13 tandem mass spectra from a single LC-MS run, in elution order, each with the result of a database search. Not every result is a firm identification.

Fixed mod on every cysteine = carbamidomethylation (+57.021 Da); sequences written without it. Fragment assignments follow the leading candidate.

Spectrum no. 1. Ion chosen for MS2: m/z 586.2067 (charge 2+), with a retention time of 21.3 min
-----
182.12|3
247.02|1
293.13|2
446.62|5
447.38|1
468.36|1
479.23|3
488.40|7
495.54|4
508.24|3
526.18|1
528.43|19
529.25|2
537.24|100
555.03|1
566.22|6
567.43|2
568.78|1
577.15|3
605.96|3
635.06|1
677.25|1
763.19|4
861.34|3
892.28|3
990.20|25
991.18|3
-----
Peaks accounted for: 677.25 is y5 | 566.22 is b5 | 861.34 is b7 +S[Phospho]Q | 990.20 is b8 +E | 293.13 is y2-H2O | 508.24 is y4-H3PO4 | 468.36 is b5-H3PO4 | 892.28 is b8-H3PO4 | 446.62 is b8-H3PO4²⁺ | 537.24 is parent-H3PO4²⁺ | 577.15 is parent-H2O²⁺ | 991.18 is b8 iso1
Suggested sequence: KAS[Phospho]QAS[Phospho]QEY (firm)

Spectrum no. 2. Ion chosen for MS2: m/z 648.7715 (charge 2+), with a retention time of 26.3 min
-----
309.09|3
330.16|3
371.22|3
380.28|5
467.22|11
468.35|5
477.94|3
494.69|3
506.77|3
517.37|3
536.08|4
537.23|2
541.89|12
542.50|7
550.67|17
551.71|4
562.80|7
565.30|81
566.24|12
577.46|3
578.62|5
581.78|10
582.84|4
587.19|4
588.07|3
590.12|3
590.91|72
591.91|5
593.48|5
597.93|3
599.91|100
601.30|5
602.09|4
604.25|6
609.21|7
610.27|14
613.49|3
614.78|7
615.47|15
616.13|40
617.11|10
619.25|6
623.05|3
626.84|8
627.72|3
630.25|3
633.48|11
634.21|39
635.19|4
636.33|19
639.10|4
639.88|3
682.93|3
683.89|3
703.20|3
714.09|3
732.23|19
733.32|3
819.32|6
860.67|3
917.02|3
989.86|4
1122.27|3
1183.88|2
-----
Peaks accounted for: 371.22 is y3 +PVR | 565.30 is y5 +PP | 819.32 is y7 +SS[Phospho] | 1122.27 is b10 | 380.28 is b4-H3PO4 | 467.22 is b5-H3PO4 | 714.09 is b6-H2O | 634.21 is b6-H3PO4 or y6-H3PO4 | 732.23 is y6 or b6 | 599.91 is parent-H3PO4²⁺ | 566.24 is y5 iso1
Suggested sequence: APQT[Phospho]SS[Phospho]PPPVR (tentative); alternatively APQT[Phospho]S[Phospho]SPPPVR (speculative)
The doubt is over which residue is modified.

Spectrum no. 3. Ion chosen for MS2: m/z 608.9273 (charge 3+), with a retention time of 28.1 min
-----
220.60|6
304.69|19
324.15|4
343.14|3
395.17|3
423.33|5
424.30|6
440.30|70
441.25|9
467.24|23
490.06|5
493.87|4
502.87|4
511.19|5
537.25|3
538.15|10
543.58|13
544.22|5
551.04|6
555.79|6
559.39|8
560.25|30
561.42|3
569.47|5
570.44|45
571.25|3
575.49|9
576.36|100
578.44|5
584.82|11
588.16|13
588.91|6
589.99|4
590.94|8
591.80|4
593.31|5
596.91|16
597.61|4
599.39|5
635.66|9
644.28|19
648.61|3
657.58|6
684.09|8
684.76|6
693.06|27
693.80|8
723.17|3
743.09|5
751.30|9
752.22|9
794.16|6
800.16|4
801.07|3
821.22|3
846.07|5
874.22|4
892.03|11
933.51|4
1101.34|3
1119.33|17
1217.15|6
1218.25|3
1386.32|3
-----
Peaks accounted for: 343.14 is y3 +PAR | 440.30 is y4 +P | 220.60 is y4²⁺ | 511.19 is y5 +A | 304.69 is y6²⁺ +P | 395.17 is y7²⁺ +T[Phospho] | 933.51 is y9 +SG | 467.24 is y9²⁺ | 502.87 is y10²⁺ +A | 538.15 is y11²⁺ +A | 821.22 is b8 | 423.33 is y4-NH3 | 575.49 is y13-H3PO4²⁺ | 1119.33 is b12-H3PO4 | 644.28 is b14-H3PO4²⁺ | 560.25 is b12-H3PO4²⁺ or b5-H2O | 693.06 is b15-H3PO4²⁺ or b14²⁺ | 576.36 is parent-H3PO4³⁺
Suggested sequence: T[Phospho]PGNQATAASGT[Phospho]PAPPAR (good)

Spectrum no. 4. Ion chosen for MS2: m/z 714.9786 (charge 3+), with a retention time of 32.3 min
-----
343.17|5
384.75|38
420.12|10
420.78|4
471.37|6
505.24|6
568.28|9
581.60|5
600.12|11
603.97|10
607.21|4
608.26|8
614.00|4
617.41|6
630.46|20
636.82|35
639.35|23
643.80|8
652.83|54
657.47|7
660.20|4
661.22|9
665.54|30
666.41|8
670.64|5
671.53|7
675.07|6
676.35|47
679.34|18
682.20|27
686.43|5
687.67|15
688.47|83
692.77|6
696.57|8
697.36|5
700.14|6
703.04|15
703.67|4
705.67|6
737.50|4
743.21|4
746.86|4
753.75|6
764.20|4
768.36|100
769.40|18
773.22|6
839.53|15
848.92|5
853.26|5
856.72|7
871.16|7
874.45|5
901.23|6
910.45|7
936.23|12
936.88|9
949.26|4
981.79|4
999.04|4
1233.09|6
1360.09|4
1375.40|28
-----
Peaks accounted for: 343.17 is y3 +APR | 471.37 is y4 +Q | 600.12 is y5 +E | 768.36 is y7 +PA | 384.75 is y7²⁺ | 839.53 is y8 +A | 420.12 is y8²⁺ | 910.45 is y9 +A | 636.82 is y13²⁺ | 871.16 is b8 | 581.60 is b11²⁺ +PPP | 617.41 is b12²⁺ +A | 652.83 is b13²⁺ +A | 1375.40 is b14 +A | 688.47 is b14²⁺ | 936.88 is b19²⁺ | 773.22 is b8-H3PO4 | 853.26 is b8-H2O | 568.28 is b12-H3PO4²⁺ | 608.26 is b12-H2O²⁺ | 603.97 is b13-H3PO4²⁺ | 643.80 is b13-H2O²⁺ | 639.35 is b14-H3PO4²⁺ | 679.34 is b14-H2O²⁺ | 687.67 is y14²⁺ or b15-H3PO4²⁺ | 682.20 is parent-H3PO4³⁺ | 769.40 is y7 iso1
Suggested sequence: GPS[Phospho]PSS[Phospho]PTPPPAAAPAEQAPR (tentative); alternatively GPS[Phospho]PS[Phospho]SPTPPPAAAPAEQAPR (speculative); alternatively GPSPS[Phospho]S[Phospho]PTPPPAAAPAEQAPR (speculative); alternatively GPSPSS[Phospho]PT[Phospho]PPPAAAPAEQAPR (speculative)
The doubt is over which residue is modified.

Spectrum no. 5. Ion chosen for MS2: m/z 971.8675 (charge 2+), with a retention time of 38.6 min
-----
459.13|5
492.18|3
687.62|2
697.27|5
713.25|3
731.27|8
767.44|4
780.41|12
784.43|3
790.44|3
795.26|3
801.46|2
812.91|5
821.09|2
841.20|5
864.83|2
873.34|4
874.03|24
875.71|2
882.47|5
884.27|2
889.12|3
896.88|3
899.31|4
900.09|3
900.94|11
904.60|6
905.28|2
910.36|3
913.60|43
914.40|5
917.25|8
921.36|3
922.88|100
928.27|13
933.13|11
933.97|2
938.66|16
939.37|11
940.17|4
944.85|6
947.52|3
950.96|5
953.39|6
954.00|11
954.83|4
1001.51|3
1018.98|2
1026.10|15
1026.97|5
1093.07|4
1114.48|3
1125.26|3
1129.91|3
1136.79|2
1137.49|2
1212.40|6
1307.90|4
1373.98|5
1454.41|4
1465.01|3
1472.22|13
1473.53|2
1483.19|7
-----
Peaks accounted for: 795.26 is y7 | 939.37 is y9 +GS | 1026.10 is y10 +S | 1125.26 is y11 +V | 1212.40 is y12 +S | 1472.22 is y14 +PY | 780.41 is y15²⁺ +S | 731.27 is b6 | 917.25 is b8 +SV | 1473.53 is b14 | 697.27 is y7-H3PO4 | 784.43 is y8-H3PO4 | 841.20 is y9-H3PO4 | 921.36 is y9-H2O | 928.27 is y10-H3PO4 | 1114.48 is y12-H3PO4 | 1454.41 is y14-H2O | 713.25 is b6-H2O | 899.31 is b8-H2O | 790.44 is a7 | 922.88 is parent-H3PO4²⁺ | 1026.97 is y10 iso1
Suggested sequence: GYYSPYSVSGSGS[Phospho]TAGS[Phospho]R (tentative); alternatively GYYSPYSVSGSGST[Phospho]AGS[Phospho]R (speculative); alternatively GYYSPYSVSGS[Phospho]GSTAGS[Phospho]R (speculative)
The doubt is over which residue is modified.

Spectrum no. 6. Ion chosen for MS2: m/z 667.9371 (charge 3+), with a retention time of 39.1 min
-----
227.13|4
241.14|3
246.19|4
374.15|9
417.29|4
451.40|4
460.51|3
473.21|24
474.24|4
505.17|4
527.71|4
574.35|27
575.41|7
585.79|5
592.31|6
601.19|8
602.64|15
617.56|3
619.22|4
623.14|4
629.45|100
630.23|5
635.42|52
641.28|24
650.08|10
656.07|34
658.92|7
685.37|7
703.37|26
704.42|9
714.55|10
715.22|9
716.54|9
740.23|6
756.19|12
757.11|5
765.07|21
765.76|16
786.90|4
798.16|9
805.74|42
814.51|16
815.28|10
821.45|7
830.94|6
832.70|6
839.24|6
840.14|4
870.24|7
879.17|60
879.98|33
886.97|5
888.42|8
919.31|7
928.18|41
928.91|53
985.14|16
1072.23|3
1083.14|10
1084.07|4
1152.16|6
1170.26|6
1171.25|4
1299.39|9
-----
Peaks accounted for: 246.19 is y2 +VK | 374.15 is y3 +Q | 473.21 is y4 +V | 574.35 is y5 +T | 703.37 is y6 +E | 460.51 is y8²⁺ +SE | 888.42 is y14²⁺ | 227.13 is b2 +II | 505.17 is b4 +YD | 1170.26 is b9 | 585.79 is b9²⁺ | 1299.39 is b10 +E | 650.08 is b10²⁺ | 714.55 is b11²⁺ +E | 928.18 is b15²⁺ | 685.37 is y6-H2O | 740.23 is y12-H2O²⁺ | 839.24 is y14-H3PO4²⁺ | 601.19 is b10-H3PO4²⁺ | 641.28 is b10-H2O²⁺ | 716.54 is b12-H3PO4²⁺ | 756.19 is b12-H2O²⁺ | 805.74 is b13-H2O²⁺ | 879.17 is b14²⁺ or b15-H3PO4²⁺ | 635.42 is parent-H3PO4³⁺ | 474.24 is y4 iso1 | 575.41 is y5 iso1 | 704.42 is y6 iso1 | 1171.25 is b9 iso1
Suggested sequence: IIYDS[Phospho]DS[Phospho]ESEETVQVK (good)

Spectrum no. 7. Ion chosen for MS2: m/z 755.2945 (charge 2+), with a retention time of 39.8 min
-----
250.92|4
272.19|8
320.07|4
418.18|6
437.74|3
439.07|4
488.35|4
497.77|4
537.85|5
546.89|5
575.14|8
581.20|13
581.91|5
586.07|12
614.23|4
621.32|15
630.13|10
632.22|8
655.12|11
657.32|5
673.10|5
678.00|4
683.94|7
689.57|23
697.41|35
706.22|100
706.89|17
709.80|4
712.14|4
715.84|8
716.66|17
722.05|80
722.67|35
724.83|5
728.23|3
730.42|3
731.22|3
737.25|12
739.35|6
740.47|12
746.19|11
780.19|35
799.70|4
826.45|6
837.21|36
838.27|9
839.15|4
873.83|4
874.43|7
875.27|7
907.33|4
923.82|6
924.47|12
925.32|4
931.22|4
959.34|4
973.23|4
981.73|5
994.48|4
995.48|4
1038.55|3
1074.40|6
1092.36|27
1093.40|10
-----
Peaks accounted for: 272.19 is y2 +PR | 439.07 is y3 +S[Phospho] | 780.19 is y6 +PPF | 837.21 is y7 +G | 1092.36 is y10 +PAS | 630.13 is y11²⁺ +S[Phospho] | 250.92 is b2 +SY | 418.18 is b3 +S[Phospho] | 673.10 is b6 +PAS | 739.35 is y7-H3PO4 | 994.48 is y10-H3PO4 | 1074.40 is y10-H2O | 581.20 is y11-H3PO4²⁺ | 621.32 is y11-H2O²⁺ | 320.07 is b3-H3PO4 | 575.14 is b6-H3PO4 | 655.12 is b6-H2O | 632.22 is b7-H3PO4 | 712.14 is b7-H2O | 973.23 is b10-H3PO4 | 586.07 is b5 or y4 | 924.47 is y8 or b9 | 706.22 is parent-H3PO4²⁺ | 746.19 is parent-H2O²⁺ | 838.27 is y7 iso1 | 1093.40 is y10 iso1
Suggested sequence: SYS[Phospho]PASGPPFS[Phospho]PR (firm)

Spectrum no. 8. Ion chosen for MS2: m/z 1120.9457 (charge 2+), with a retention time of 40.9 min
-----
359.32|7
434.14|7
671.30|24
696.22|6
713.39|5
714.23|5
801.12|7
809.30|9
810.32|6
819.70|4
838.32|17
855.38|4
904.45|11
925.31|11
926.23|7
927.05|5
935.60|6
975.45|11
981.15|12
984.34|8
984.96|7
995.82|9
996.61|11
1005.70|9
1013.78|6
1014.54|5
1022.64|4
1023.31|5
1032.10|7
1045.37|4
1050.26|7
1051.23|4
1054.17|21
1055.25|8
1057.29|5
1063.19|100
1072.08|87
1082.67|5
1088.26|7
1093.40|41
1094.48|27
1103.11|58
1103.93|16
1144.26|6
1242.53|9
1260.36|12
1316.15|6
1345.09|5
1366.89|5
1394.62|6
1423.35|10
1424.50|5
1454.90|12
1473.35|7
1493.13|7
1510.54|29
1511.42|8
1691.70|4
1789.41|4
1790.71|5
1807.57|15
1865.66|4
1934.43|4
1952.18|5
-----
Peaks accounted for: 359.32 is y3 +SPR | 671.30 is y6 +PQS | 838.32 is y7 +S[Phospho] | 925.31 is y8 +S | 1093.40 is y10 +PA | 1260.36 is y11 +S[Phospho] | 1423.35 is y12 +Y | 1510.54 is y13 +S | 1807.57 is y16 +PSL | 904.45 is y16²⁺ | 984.34 is y17²⁺ +C | 434.14 is b3 +CIC | 1790.71 is y16-NH3 | 855.38 is y16-H3PO4²⁺ | 975.45 is y17-H2O²⁺ | 713.39 is b6-H2O | 714.23 is b6-NH3 | 1050.26 is b9-H3PO4 | 1865.66 is b16-NH3 | 1072.08 is parent-H3PO4²⁺ | 926.23 is y8 iso1 | 1051.23 is b9-H3PO4 iso1 | 1094.48 is y10 iso1 | 1424.50 is y12 iso1 | 1511.42 is y13 iso1
Suggested sequence: CICPSLSYS[Phospho]PASS[Phospho]PQSSPR (good)

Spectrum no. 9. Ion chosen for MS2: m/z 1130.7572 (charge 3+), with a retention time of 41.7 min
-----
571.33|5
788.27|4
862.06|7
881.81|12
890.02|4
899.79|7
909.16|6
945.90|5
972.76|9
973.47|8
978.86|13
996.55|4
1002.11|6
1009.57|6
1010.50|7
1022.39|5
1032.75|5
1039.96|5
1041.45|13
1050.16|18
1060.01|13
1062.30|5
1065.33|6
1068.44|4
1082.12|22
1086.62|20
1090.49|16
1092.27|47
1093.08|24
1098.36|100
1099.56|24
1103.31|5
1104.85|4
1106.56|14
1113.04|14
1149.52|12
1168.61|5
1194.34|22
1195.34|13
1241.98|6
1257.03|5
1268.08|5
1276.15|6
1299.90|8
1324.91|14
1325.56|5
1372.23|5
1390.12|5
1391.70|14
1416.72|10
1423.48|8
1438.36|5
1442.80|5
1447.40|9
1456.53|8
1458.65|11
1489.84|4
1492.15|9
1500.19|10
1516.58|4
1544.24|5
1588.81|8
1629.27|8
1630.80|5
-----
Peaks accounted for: 1194.34 is y10 | 788.27 is y13²⁺ +ET[Phospho]A | 945.90 is y15²⁺ +EW | 1010.50 is y16²⁺ +E | 1268.08 is y21²⁺ | 1324.91 is y22²⁺ +N | 972.76 is b17²⁺ | 1544.24 is b27²⁺ | 1276.15 is y22-H3PO4²⁺ | 1041.45 is b10-NH3 | 1050.16 is b19-H3PO4²⁺ | 1098.36 is parent-H3PO4³⁺ | 1195.34 is y10 iso1
Suggested sequence: SPDLSNQNSDQANEEWET[Phospho]ASESSDFAS[Phospho]ER (speculative); alternatively SPDLSNQNSDQANEEWET[Phospho]ASESS[Phospho]DFASER (speculative); alternatively SPDLSNQNSDQANEEWET[Phospho]ASES[Phospho]SDFASER (speculative); alternatively S[Phospho]PDLSNQNSDQANEEWETASESS[Phospho]DFASER (speculative)
The doubt is over which residue is modified.

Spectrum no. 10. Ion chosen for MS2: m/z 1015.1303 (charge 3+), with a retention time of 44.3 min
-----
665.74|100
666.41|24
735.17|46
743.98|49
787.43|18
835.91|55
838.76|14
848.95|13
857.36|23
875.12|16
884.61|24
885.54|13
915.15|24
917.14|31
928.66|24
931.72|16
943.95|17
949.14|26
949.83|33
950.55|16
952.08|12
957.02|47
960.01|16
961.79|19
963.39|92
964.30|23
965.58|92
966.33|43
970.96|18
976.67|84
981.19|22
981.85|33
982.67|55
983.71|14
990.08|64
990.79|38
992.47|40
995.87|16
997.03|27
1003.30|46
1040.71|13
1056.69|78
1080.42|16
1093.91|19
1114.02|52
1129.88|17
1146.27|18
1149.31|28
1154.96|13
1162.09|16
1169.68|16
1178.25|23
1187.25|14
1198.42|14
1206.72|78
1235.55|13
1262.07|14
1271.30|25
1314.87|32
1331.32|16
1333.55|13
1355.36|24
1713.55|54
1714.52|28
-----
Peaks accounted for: 735.17 is y6 | 963.39 is y8 +PM | 665.74 is y12²⁺ | 743.98 is y13²⁺ +R | 835.91 is y15²⁺ +AL | 928.66 is y17²⁺ +SV | 1056.69 is y20²⁺ +SPA | 1114.02 is y21²⁺ +D | 1149.31 is y22²⁺ +A | 1178.25 is y23²⁺ +G | 1206.72 is y24²⁺ +G | 1271.30 is y25²⁺ +E | 1314.87 is y26²⁺ +S | 1187.25 is b12 | 1713.55 is b17 | 857.36 is b17²⁺ | 976.67 is b20²⁺ +PAA | 1154.96 is b23²⁺ +QPM | 1080.42 is b22-H2O²⁺ | 982.67 is parent-H3PO4³⁺ | 964.30 is y8 iso1 | 1714.52 is b17 iso1
Suggested sequence: [Acetyl]-MQNSEGGADSPASVALRPAAQPMPAS[Phospho]PQR (firm)

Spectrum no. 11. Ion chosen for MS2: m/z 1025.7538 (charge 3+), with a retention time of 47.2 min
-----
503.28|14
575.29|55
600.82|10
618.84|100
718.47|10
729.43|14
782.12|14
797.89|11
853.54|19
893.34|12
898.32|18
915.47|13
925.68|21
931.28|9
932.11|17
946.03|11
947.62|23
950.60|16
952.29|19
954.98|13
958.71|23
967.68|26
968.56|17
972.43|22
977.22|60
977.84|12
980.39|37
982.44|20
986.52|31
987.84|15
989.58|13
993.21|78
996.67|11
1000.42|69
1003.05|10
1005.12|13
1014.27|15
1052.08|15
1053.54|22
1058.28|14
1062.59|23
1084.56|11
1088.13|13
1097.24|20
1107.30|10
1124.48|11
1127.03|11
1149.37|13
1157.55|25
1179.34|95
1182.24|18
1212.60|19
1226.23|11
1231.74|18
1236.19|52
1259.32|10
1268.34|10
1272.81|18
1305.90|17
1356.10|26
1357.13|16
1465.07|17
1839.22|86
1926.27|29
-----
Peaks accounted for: 1052.08 is y9 | 575.29 is y10²⁺ +P | 618.84 is y11²⁺ +S | 898.32 is y16²⁺ | 1179.34 is y20²⁺ | 946.03 is b8 | 1839.22 is b15 | 1926.27 is b16 +S | 1465.07 is b25²⁺ | 1268.34 is y22-H3PO4²⁺ | 1182.24 is b10-H3PO4 | 1003.05 is b17-H2O²⁺ | 1149.37 is b19²⁺ or y10 | 1236.19 is y11 or b21²⁺ | 993.21 is parent-H3PO4³⁺
Suggested sequence: AIQEYIDLS[Phospho]S[Phospho]DTEDVSPNCSSTVQEK (tentative); alternatively AIQEYIDLS[Phospho]SDT[Phospho]EDVSPNCSSTVQEK (speculative); alternatively AIQEYIDLSS[Phospho]DT[Phospho]EDVSPNCSSTVQEK (speculative); alternatively AIQEYIDLS[Phospho]SDTEDVS[Phospho]PNCSSTVQEK (speculative)
The doubt is over which residue is modified.

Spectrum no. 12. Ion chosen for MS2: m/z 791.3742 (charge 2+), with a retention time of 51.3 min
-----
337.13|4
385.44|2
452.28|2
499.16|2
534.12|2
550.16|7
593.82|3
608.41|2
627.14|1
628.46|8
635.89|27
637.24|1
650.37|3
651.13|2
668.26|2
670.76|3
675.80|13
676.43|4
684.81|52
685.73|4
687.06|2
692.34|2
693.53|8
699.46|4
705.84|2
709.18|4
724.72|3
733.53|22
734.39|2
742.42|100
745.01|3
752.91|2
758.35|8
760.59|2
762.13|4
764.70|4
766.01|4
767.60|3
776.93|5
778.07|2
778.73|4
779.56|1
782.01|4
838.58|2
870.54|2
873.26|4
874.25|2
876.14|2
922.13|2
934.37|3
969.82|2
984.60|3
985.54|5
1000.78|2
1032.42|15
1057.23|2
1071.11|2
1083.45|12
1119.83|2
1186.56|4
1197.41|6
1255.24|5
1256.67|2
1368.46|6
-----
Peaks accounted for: 550.16 is y5 | 873.26 is y7 +S[Phospho]R | 1083.45 is y9 +PI | 1197.41 is y10 +N | 1032.42 is b9 | 452.28 is y5-H3PO4 | 985.54 is y9-H3PO4 | 650.37 is y12-H3PO4²⁺ | 934.37 is b9-H3PO4 | 684.81 is b13-H3PO4²⁺ | 742.42 is parent-H3PO4²⁺ | 874.25 is y7 iso1
Suggested sequence: ALLSNPIS[Phospho]RPGS[Phospho]LP (firm)

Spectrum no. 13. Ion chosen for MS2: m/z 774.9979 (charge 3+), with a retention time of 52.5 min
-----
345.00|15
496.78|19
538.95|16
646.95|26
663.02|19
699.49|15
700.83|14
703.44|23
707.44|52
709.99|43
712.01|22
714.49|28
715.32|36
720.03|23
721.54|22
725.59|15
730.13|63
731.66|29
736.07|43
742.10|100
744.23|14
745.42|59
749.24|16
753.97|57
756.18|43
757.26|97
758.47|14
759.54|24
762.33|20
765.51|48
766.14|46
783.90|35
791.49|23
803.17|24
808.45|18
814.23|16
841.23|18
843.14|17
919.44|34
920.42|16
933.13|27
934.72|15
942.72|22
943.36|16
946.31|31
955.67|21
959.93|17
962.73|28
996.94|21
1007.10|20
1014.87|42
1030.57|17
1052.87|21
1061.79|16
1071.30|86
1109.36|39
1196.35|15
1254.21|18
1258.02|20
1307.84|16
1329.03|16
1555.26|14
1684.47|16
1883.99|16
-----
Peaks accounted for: 757.26 is y6 | 345.00 is b3 +ACL | 783.90 is b13²⁺ | 1007.10 is b17²⁺ | 1071.30 is b18²⁺ +E
Suggested sequence: ACLLPETVNM[Oxidation]EEYPYDAEY (tentative)

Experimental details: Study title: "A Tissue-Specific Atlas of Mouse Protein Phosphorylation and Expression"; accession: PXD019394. The sample is from Mus musculus. Part of a tissue atlas of mouse protein expression and phosphorylation across nine tissues. These runs hold brain protein expression profiled by GeLC-MS, with 12 gel slices, and testis phosphoproteome profiled by SCX fractionation and IMAC enrichment, with 12 fractions each injected twice. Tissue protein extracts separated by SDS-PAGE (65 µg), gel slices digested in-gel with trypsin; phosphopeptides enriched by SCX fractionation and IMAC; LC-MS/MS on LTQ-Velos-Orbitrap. Conditions of this sample: run type: fraction series; material: testis; extract: phosphopeptides, SCX-IMAC enrichment; fraction: 2. Enzyme used for proteolysis: trypsin. Which fragmentation method? CID. Fragments were measured at unit resolution, so match them within 0.5 m/z.